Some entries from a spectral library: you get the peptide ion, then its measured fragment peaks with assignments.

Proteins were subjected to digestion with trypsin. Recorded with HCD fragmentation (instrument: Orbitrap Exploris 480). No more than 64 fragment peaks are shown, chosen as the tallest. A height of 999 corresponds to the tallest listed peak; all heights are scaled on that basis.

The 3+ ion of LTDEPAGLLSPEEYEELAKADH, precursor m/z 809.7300
102.056 99 imm(E)
110.072 123 imm(H)
129.103 152
136.077 174 imm(Y)
142.123 146
152.108 93
156.078 456 y1
169.098 159 int. PA
187.145 490 a2
197.129 187 b2-H2O
215.140 500 b2
217.083 251 int. TD
226.120 289 int. PAG
227.105 133 int. EP
242.150 93 int. AGL
245.078 412 int. DE
271.105 162 y2
311.210 342
312.158 456 b3-H2O
330.168 517 b3
339.205 537 int. PAGL
342.141 277 y3
346.127 276 int. TDE
356.149 158 int. PEE
371.231 94 int. GLLS
422.242 87
424.298 158
426.237 91
431.216 298 a4
441.202 109 b4-H2O
450.237 121
452.291 372 int. PAGLL
459.211 358 b4
470.246 223
511.324 101
521.312 139
538.261 91 y9^2
539.322 328 int. PAGLLS
541.275 289 y5
583.274 96
654.360 193 y6
656.993 254
657.328 339
684.320 93 b7
715.830 854 y12^2
759.347 580 y13^2
765.402 115
783.404 275 y7
797.408 140 b8
815.888 285 y14^2
894.452 119
900.945 236 y16^2
912.446 205 y8
936.460 105 y17^2
975.987 141 y18-H2O^2
984.988 999 y18^2
1075.513 242 y9
1204.556 158 y10
1275.571 111
1362.619 110
1412.637 89 y12-H2O
1430.656 880 y12
1517.686 567 y13
1630.772 195 y14
Estimated confidence: almost certain, 99%

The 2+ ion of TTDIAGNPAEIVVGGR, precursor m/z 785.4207
101.072 77
110.072 112
120.082 108
129.103 367
130.087 97
136.076 74
143.119 85
147.113 164
159.092 234
171.114 80
173.130 94
175.121 92 y1
187.145 379
201.125 119
215.141 126
241.135 76
258.161 293
286.157 190
289.164 90 y3
300.122 120 b3-H2O
318.131 369 b3
331.237 73
388.234 82 y4
403.222 79 a4
431.218 73 b4
487.303 96 y5
502.255 66 b5
600.389 106 y6
600.848 87
602.351 64
673.317 70 b7
703.403 196
729.427 74 y7
765.402 65
802.468 102
865.425 73
865.924 84
870.452 123
880.433 136
889.508 189
897.520 999 y9
928.496 98
986.027 91
1002.592 120
1011.565 185 y10
1013.033 103
1013.515 63
1027.484 106
1035.576 148
1036.064 69
1041.433 67
1041.941 144
1068.586 494 y11
1076.479 90
1091.480 112
1103.645 71
1139.624 537 y12
1147.528 79
1148.006 167
1155.605 95
1169.520 64
1200.686 264
1226.069 76
1367.729 87 y14
Estimated confidence: almost certain, 99%